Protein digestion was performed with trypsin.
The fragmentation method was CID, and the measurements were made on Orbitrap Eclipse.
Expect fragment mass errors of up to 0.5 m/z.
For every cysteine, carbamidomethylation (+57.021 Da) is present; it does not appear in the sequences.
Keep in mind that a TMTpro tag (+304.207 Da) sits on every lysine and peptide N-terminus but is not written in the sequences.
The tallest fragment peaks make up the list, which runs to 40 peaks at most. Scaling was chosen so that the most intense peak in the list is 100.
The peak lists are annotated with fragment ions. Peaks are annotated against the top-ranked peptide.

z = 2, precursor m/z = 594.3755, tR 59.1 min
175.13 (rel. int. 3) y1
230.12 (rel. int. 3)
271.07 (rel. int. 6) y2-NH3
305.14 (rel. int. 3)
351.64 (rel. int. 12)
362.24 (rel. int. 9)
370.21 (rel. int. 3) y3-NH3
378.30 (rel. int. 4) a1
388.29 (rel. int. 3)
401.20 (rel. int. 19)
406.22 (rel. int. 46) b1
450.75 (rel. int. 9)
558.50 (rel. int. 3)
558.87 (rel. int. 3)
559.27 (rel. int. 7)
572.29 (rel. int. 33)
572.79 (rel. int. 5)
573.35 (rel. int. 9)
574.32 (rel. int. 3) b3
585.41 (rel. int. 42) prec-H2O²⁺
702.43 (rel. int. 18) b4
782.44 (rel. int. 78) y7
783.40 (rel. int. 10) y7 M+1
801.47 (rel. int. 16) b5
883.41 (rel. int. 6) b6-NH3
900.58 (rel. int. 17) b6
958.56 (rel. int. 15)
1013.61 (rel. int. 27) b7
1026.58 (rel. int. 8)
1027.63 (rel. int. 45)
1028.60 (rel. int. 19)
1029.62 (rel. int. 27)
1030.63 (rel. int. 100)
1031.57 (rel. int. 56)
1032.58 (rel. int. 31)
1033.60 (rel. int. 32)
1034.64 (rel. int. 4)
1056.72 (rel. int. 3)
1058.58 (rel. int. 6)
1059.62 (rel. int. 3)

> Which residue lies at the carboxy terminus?
That is arginine (R).

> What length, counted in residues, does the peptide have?
8 amino acid residues.

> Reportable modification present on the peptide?
No.

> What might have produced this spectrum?
TPAQVVLR [99%]